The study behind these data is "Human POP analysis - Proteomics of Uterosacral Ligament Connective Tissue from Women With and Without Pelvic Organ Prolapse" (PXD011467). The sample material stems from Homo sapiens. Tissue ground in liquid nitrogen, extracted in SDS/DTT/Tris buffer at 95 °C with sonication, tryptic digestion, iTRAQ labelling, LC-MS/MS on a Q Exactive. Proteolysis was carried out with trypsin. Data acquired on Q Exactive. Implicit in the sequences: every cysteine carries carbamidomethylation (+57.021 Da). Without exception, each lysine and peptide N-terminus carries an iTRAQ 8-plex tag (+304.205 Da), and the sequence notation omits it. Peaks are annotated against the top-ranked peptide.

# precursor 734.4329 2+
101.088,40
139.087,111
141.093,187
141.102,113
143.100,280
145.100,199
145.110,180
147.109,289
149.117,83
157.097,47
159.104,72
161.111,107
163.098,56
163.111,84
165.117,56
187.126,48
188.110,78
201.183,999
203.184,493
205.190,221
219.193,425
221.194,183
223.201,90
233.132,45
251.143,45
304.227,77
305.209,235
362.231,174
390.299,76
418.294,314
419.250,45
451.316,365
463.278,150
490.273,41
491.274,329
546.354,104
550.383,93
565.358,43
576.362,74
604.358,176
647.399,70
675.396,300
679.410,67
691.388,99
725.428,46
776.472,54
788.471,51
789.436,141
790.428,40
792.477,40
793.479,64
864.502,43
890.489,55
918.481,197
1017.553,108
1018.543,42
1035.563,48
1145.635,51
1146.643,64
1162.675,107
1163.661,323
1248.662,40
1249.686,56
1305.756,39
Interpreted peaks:
ion	m/z
y1	451.316
y2	550.383
y4	793.479
y5	864.502
b1	362.231
b2	491.274
b3	604.358
b4	675.396
b5	789.436
b6	918.481
b7	1017.553
a2	463.278
a3	576.362
a4	647.399
a6	890.489
p-H2O^2+	725.428
tag ion	305.209
Call: GELANEVK
ID confidence: 0.99
Other contenders: none
Mods: only the fixed ones; Elemental formula: C50[13C]14H110N16[15N]2O20; Precursor mass error: -2.8 ppm; Explained intensity: 29%; Bond coverage: 7 of 7; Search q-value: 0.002; Measured neutral mass: 1466.851 Da; Order taken from the database: none